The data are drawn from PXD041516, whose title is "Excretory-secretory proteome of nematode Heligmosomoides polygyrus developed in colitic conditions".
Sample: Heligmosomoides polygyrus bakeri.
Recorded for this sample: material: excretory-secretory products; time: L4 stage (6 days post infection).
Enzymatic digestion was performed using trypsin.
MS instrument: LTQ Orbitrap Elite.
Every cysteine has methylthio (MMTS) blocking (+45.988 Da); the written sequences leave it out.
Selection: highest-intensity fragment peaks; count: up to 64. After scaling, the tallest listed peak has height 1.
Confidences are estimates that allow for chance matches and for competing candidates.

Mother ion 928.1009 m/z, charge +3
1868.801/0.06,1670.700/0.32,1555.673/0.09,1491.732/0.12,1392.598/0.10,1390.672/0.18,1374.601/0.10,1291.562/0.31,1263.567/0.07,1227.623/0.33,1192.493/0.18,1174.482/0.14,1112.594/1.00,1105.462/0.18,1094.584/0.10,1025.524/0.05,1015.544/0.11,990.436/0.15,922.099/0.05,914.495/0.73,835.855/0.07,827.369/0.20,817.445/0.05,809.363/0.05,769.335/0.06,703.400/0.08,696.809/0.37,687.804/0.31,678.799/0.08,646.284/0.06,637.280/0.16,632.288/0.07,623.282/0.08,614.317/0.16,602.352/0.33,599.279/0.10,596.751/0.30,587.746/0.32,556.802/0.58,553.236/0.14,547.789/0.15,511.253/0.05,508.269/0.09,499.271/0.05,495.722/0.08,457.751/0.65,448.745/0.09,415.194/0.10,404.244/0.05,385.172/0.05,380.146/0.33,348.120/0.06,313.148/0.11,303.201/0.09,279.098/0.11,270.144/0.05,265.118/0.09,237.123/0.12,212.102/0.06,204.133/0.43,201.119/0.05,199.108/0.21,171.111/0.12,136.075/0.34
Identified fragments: imm(Y) at 136.075 | int(PT-CO) at 171.111 | int(PT) at 199.108 | y2 at 204.133 | int(PN) at 212.102 | int(TY-CO) at 237.123 | int(TY) at 265.118 | int(YD) at 279.098 | y3 at 303.201 | int(TPN) at 313.148 | int(TYD) at 380.146 | b3 at 415.194 | y9-H2O++ at 448.745 | y9++ at 457.751 | b8++ at 495.722 | y10-H2O++ at 499.271 | int(PTPNT) at 511.253 | b9++ at 553.236 | y11++ at 556.802 | b10-H2O++ at 587.746 | b10++ at 596.751 | b5 at 599.279 | y6 at 602.352 | y12++ at 614.317 | b11-H2O++ at 637.280 | b11++ at 646.284 | b12-H2O++ at 687.804 | b12++ at 696.809 | y7 at 703.400 | b13-H2O++ at 769.335 | b7-H2O at 809.363 | y8 at 817.445 | b7 at 827.369 | b14++ at 835.855 | y9 at 914.495 | precursor-H2O+++ at 922.099 | b8 at 990.436 | y10 at 1015.544 | y11-H2O at 1094.584 | b9 at 1105.462 | y11 at 1112.594 | b10-H2O at 1174.482 | b10 at 1192.493 | y12 at 1227.623 | a11 at 1263.567 | b11 at 1291.562 | b12-H2O at 1374.601 | y14 at 1491.732 | b13 at 1555.673 | b14 at 1670.700 | b16 at 1868.801
Proposed sequence: EERPSPMYDSVTYDPTPNTPTTVGK
Chance of being right: 99%
Modified residues: none | Chemical formula: C120H184N30O44S | Precursor error: +0.2 ppm | Intensity explained: 91% | Bonds covered: 17 of 24 | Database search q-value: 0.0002